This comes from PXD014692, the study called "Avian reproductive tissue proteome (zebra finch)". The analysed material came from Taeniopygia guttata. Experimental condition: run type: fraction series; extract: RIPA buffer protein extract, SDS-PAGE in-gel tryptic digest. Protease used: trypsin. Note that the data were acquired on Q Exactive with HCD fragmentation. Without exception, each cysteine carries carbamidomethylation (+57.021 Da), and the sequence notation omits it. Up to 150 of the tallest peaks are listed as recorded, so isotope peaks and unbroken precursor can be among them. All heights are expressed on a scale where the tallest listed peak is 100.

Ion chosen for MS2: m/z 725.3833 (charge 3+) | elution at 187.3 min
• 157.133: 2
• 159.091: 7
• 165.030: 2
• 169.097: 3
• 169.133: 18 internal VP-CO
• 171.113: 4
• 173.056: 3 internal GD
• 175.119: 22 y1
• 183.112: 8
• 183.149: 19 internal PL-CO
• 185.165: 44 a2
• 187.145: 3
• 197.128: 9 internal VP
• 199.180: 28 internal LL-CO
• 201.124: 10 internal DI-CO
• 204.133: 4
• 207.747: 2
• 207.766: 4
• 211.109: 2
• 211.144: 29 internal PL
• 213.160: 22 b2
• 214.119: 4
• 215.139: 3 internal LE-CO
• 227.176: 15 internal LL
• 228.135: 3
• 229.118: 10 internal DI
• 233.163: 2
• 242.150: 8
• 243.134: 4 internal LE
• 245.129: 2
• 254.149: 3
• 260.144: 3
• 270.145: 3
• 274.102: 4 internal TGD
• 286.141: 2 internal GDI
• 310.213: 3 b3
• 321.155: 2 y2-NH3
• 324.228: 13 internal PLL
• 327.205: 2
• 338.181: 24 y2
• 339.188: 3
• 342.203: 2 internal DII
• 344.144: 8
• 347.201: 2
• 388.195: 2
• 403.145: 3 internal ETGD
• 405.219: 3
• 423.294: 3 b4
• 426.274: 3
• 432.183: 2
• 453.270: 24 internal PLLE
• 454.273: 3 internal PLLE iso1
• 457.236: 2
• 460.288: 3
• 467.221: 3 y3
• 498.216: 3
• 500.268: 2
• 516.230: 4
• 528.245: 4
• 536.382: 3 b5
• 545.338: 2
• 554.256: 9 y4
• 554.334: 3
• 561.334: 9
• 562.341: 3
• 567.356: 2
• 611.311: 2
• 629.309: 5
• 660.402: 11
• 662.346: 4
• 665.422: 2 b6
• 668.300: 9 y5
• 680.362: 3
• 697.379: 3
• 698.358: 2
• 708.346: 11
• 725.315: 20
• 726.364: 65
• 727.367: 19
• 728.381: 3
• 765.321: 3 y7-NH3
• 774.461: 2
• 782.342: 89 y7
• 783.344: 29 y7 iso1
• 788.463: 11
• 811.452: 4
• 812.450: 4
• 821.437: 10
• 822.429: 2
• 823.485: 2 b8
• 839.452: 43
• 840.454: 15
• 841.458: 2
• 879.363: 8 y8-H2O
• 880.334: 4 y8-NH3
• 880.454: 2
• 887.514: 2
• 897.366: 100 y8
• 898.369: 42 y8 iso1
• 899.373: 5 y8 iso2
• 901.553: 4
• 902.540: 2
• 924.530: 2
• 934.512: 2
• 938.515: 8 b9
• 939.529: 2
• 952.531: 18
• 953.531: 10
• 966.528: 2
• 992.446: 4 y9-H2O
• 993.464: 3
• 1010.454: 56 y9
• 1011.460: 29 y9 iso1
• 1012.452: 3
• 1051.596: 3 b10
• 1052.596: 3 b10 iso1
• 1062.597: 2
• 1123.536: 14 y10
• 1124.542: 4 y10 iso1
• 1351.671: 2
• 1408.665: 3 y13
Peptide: LVPLLETGDIIIDGGNSEYR
Conf.: secure, 99%
Mods: none; Formula: C96H156N24O33; Precursor mass error: +0.6 ppm; Share of listed intensity explained: 63%; Neutral mass: 2173.128 Da; Residues whose order the peaks leave open: L1-V2